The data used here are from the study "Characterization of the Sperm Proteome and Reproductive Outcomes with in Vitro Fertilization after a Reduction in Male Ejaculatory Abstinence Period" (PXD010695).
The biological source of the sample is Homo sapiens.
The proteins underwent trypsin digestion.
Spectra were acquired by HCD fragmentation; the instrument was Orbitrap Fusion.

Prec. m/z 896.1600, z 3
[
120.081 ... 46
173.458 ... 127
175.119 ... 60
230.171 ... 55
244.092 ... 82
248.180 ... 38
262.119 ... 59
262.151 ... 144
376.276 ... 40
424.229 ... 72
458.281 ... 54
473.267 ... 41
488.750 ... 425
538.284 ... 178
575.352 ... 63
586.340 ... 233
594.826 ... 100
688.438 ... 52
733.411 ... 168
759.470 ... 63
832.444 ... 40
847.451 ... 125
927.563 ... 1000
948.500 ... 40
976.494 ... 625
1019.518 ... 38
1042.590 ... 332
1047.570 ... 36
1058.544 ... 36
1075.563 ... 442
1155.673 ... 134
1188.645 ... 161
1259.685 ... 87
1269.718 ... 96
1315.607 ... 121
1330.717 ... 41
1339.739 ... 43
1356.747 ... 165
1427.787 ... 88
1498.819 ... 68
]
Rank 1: [+229.1629]-EVQFNEVLAASNLDPAALTLVSR (very high, 99%)
PTMs: a TMT 6/10/11-plex tag on the N-terminus
Theoretical neutral mass: 2685.4540 Da
Error: +1.5 ppm
Intensity explained: 78%
Bonds covered: 18 of 22
Protein match: Dynein regulatory complex subunit 4 (GAS8, O95995)
Position in protein: 382-404
Observed mass: 2685.458 Da
Order not fixed by the main ion series: E1-V2, P15-A16, T19-V21
Peak assignments:
[
120.081 ... 46 imm(F)
173.458 ... 127 none
175.119 ... 60 y1
230.171 ... 55 tag ion
244.092 ... 82 NE internal
248.180 ... 38 none
262.119 ... 59 FN internal
262.151 ... 144 y2
376.276 ... 40 none
424.229 ... 72 none
458.281 ... 54 b2
473.267 ... 41 none
488.750 ... 425 none
538.284 ... 178 none
575.352 ... 63 y5
586.340 ... 233 b3
594.826 ... 100 none
688.438 ... 52 y6
733.411 ... 168 b4
759.470 ... 63 y7
832.444 ... 40 none
847.451 ... 125 b5
927.563 ... 1000 y9
948.500 ... 40 a6
976.494 ... 625 b6
1019.518 ... 38 none
1042.590 ... 332 y10
1047.570 ... 36 a7
1058.544 ... 36 b7-NH3
1075.563 ... 442 b7
1155.673 ... 134 y11
1188.645 ... 161 b8
1259.685 ... 87 b9
1269.718 ... 96 y12
1315.607 ... 121 none
1330.717 ... 41 b10
1339.739 ... 43 none
1356.747 ... 165 y13
1427.787 ... 88 y14
1498.819 ... 68 y15
]